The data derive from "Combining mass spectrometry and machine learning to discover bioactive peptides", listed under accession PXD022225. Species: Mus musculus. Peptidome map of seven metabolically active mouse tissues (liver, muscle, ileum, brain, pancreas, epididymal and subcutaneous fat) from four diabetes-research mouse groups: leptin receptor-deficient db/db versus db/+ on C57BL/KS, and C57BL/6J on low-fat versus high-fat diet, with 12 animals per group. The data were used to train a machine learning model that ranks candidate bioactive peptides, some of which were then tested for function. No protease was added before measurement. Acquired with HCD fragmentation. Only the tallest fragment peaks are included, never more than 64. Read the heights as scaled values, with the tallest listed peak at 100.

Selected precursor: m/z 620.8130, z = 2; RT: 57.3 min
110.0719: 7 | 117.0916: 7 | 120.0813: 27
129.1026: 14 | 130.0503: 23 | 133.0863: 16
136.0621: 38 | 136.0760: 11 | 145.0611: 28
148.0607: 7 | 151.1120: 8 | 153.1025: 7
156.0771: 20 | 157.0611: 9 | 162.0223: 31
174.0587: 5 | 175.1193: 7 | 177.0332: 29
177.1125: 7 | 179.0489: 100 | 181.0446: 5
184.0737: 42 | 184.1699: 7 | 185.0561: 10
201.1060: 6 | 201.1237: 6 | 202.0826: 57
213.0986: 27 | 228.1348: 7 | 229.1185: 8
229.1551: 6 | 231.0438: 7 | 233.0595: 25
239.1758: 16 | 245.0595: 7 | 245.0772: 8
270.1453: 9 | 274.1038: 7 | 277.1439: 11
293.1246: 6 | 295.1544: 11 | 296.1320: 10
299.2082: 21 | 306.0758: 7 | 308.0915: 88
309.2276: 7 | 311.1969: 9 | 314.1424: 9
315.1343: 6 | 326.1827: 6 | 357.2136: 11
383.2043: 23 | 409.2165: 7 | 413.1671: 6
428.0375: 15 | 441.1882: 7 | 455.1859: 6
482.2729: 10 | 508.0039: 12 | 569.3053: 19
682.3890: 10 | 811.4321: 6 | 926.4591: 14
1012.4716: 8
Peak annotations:
* 110.0719 = imm H
* 156.0771 = y1
* 184.0737 = b2-H2O
* 185.0561 = b2-NH3
* 202.0826 = b2
* 213.0986 = y2
* 228.1348 = internal-GLG
* 326.1827 = y3
* 357.2136 = internal-LSVG
* 383.2043 = y4
* 413.1671 = b4-NH3
* 482.2729 = y5
* 569.3053 = y6
* 682.3890 = y7
* 811.4321 = y8
* 926.4591 = y9
Peptide call: SNLDELSVGLGH - 99%
Mods: none; Molecular formula: C52H85N15O20; Calculated monoisotopic mass: 1239.6095 Da; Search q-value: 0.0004; Protein: Synaptosomal-associated protein 29 (Snap29, Q9ERB0); Protein positions: 206-217; Protein's organism: Mus musculus; Precursor neutral mass: 1239.611 Da; Residues whose order the peaks leave open: S1-N2